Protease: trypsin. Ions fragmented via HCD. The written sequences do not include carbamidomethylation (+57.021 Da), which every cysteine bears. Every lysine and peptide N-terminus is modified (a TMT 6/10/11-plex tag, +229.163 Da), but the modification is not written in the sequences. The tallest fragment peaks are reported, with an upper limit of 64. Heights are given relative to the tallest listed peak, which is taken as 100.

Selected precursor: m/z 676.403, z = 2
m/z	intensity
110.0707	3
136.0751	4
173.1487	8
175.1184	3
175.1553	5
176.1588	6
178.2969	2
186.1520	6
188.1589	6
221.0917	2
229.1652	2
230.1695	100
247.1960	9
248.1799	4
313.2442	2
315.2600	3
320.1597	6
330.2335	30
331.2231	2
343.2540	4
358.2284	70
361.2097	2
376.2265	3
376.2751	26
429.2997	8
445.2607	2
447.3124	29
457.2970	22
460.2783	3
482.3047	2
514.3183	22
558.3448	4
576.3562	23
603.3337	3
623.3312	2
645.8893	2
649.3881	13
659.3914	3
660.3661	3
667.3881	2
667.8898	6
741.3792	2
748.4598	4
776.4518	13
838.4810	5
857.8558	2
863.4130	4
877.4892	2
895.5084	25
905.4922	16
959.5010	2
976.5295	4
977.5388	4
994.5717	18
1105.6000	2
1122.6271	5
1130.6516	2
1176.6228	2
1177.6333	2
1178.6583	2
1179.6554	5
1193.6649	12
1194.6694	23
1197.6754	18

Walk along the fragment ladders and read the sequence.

A precursor at m/z 676.403 with charge 2+ means a neutral mass of 1350.791 Da.

The y series goes from the C-terminus, and its starting value is water plus a proton (19.018):
y1 376.2751: +357.2573 = K(+229.16)
y2 447.3124: +71.0373 = A
y3 576.3562: +129.0438 = E
y5 838.4810: +262.1248 = possibly V + Y
y6 895.5084: +57.0274 = G
y7 994.5717: +99.0633 = V
Remainder from the last y ion to MH+: 357.23 = Q with the terminal +229.16

b series, read from the N-terminus, starting from a proton (1.007):
b1 358.2284: +357.2211 = Q with the terminal +229.16
b2 457.2970: +99.0686 = V
b3 514.3183: +57.0213 = G
b5 776.4518: +262.1335 = possibly V + Y
b6 905.4922: +129.0404 = E
b7 976.5295: +71.0373 = A
From the last b ion up to MH+ less water: 357.26 = K(+229.16)

Together the steps give QVG[262.1335 Da]EAK, with each open stretch written as its mass.

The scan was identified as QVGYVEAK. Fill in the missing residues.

- YV: calculated 262.132, observed 262.1335
Peptide mass: 1350.791 Da (calculated).

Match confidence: confident, 99%
Annotation: 136.0751 -> immonium Y, 221.0917 -> GY internal, 230.1695 -> tag ion, 320.1597 -> VGY internal, 330.2335 -> a1, 358.2284 -> b1, 376.2751 -> y1, 429.2997 -> a2, 447.3124 -> y2, 457.2970 -> b2, 514.3183 -> b3, 558.3448 -> y3-H2O, 576.3562 -> y3, 667.8898 -> prec-NH3++, 748.4598 -> a5, 776.4518 -> b5, 838.4810 -> y5, 877.4892 -> y6-H2O, 895.5084 -> y6, 905.4922 -> b6, 959.5010 -> b7-NH3, 976.5295 -> b7, 977.5388 -> b7 13C, 994.5717 -> y7